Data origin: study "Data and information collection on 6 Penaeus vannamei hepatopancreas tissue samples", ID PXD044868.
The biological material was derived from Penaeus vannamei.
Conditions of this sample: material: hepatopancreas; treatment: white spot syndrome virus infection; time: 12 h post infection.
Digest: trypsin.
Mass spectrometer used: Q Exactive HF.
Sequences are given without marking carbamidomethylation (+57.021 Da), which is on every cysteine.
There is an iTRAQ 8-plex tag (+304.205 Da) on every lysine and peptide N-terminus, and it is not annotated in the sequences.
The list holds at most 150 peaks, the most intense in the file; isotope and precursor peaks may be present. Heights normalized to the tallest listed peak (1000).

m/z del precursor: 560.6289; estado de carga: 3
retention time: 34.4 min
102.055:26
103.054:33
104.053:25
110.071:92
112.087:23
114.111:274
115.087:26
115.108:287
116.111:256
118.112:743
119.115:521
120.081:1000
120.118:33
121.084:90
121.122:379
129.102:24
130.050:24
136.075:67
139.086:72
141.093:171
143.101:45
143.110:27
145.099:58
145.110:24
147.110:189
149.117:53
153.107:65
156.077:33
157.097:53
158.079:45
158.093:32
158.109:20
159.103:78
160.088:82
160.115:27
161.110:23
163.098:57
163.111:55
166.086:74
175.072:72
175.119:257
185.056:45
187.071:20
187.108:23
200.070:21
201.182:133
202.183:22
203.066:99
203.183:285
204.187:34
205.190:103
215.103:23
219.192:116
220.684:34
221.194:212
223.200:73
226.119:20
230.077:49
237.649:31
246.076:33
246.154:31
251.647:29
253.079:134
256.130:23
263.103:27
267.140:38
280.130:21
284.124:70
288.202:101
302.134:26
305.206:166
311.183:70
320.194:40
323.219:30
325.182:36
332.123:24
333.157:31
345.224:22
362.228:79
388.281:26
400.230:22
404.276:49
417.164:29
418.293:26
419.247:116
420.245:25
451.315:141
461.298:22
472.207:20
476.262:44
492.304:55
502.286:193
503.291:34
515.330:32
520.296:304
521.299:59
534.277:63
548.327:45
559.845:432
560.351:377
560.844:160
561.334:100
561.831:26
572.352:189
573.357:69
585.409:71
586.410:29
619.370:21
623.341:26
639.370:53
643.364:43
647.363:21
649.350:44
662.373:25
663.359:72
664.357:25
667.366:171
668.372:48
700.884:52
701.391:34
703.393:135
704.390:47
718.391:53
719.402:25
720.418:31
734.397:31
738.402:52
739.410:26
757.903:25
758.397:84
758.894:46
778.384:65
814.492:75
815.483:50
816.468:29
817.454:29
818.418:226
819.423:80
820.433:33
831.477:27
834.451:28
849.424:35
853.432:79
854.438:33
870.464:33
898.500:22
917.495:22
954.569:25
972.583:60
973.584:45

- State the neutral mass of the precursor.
  A neutral mass of 1678.865 Da follows from (m/z − 1.00728) × 3.

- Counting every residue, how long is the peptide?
  10 residues.

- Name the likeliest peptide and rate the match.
  GGTFADKDNF (99%)

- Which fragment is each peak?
  y1 at 166.09; y2 at 280.13; b1 at 362.23; b2 at 419.25; b3 at 520.30; b4 at 667.37; b5 at 738.40; b6 at 853.43; b7^2 at 643.36; b8^2 at 700.88; b9^2 at 757.90; y2-17 at 263.10; b3-18 at 502.29; b4-18 at 649.35; a3 at 492.30; a4 at 639.37; reporter ion at 114.11; reporter ion at 115.11; reporter ion at 116.11; reporter ion at 118.11; reporter ion at 119.12; reporter ion at 120.12; reporter ion at 121.12; b3-18 13C at 503.29; b3 13C at 521.30; b4 13C at 668.37; b8^2 13C at 701.39; b5 13C at 739.41; b6 13C at 854.44

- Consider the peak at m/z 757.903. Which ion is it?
  m/z 757.903 is due to b9^2, that is, the first 9 residues (GGTFADKDN), charge 2+.